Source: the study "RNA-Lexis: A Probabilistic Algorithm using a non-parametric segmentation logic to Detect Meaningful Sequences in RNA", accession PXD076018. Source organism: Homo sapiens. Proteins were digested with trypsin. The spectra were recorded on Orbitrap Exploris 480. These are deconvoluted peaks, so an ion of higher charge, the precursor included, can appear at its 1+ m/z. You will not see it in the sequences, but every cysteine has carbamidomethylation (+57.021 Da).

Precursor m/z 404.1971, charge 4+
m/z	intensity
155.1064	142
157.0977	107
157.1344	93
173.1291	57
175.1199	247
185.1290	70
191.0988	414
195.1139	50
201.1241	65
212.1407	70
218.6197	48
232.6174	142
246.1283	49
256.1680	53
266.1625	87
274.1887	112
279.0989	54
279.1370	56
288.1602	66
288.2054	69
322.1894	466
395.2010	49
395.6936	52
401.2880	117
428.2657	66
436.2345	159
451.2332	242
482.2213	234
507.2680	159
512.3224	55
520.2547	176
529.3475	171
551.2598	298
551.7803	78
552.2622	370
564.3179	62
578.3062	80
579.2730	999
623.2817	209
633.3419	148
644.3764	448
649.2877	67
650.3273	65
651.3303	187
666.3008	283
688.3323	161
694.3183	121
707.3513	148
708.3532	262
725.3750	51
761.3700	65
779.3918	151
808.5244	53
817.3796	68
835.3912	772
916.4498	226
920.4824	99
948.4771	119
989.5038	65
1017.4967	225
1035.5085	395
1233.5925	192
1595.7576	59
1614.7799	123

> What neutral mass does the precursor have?
Computed: 1612.759 Da. Method: (m/z − 1.00728) × 4.

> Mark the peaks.
175.1199 [y1]; 322.1894 [y2]; 482.2213 [y3]; 579.2730 [y4]; 666.3008 [y5]; 779.3918 [y6]; 916.4498 [y7]; 551.7803 [y9(2+)]; 1233.5925 [y10]; 266.1625 [b2]; 191.0988 [b3(2+)]; 835.3912 [b7]; 279.1370 [b7(3+)]; 948.4771 [b8]; 1035.5085 [b9]; 817.3796 [b7-H2O]; 1017.4967 [b9-H2O]; 920.4824 [a8]; 173.1291 [int. LS-CO]; 201.1241 [int. LS]

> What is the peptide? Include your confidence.
HKN(+0.98)MSVHLSPCFR
Estimated confidence: 98%

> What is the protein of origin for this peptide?
Small ribosomal subunit protein uS17 (RPS11, P62280), residues 106 to 118.